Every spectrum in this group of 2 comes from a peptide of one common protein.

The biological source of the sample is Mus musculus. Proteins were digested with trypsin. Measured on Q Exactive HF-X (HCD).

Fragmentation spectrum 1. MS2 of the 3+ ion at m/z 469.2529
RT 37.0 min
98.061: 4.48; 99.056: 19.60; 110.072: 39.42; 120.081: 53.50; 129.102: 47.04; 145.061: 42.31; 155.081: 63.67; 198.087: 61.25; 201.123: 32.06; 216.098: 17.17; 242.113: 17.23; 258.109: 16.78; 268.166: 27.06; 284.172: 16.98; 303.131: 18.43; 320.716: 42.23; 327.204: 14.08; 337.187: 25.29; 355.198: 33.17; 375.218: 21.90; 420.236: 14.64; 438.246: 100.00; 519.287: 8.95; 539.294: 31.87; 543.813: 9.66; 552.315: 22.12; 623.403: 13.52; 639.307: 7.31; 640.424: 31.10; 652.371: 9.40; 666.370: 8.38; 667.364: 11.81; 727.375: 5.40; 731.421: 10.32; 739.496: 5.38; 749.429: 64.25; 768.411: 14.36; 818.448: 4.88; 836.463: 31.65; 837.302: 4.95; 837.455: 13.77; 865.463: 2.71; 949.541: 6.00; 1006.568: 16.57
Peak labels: y4 (438.246); y7 (749.429); internal PG (155.081); b3-H2O (198.087); y1-H2O (129.102); b2 (145.061); Imm-H (110.072); internal SPGL (355.198); internal LS (201.123); y5 (539.294); y8 (836.463); internal PGL (268.166); y11²⁺ (552.315); y7²⁺ (375.218); b4 (303.131); internal SPG (242.113); b3 (216.098); y2 (284.172); y10 (1006.568); y4-H2O (420.236); y7-H2O (731.421); y6 (652.371); b8-H2O (639.307); y9 (949.541); y8-H2O (818.448)
First choice: GSASPGLSPLTPGHK
Confidence: very high, 99%
Other contenders: nothing close

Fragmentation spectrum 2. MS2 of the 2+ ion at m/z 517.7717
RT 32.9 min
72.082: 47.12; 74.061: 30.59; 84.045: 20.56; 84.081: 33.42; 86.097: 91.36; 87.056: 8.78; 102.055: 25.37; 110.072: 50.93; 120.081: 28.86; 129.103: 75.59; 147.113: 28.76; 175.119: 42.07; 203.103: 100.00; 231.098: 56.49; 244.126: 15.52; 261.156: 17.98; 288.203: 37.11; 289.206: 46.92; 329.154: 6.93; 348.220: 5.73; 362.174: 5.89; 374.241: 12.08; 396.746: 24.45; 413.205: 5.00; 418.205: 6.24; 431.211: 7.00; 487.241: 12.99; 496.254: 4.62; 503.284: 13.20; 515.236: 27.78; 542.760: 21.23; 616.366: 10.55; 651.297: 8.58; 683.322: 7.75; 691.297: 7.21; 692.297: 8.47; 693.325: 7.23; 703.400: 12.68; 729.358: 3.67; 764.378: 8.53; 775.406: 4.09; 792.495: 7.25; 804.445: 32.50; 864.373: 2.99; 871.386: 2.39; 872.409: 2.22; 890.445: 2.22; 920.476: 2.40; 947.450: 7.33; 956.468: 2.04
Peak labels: a2 (203.103); Imm-L/I (86.097); y1-H2O (129.103); b2 (231.098); Imm-K-NH3 (84.081); y7 (804.445); a1 (74.061); y1 (147.113); Imm-E (102.055); Imm-E-H2O (84.045); y2 (261.156); y2-NH3 (244.126); y4 (503.284); y6 (703.400); y3 (374.241); y5 (616.366); Imm-N (87.056)
First choice: TETSIELNK
Confidence: very high, 99%
Other contenders: nothing close
Likely co-fragmented peptide: RDGWPAMGIHGDKSQQER (4+, m/z 517.75): y1 (175.119); b4 (515.236); b6 (683.322); y6 (775.406); b8 (871.386); y8 (947.450)

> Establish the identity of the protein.
Telomere-associated protein RIF1 (Rif1, Q6PR54).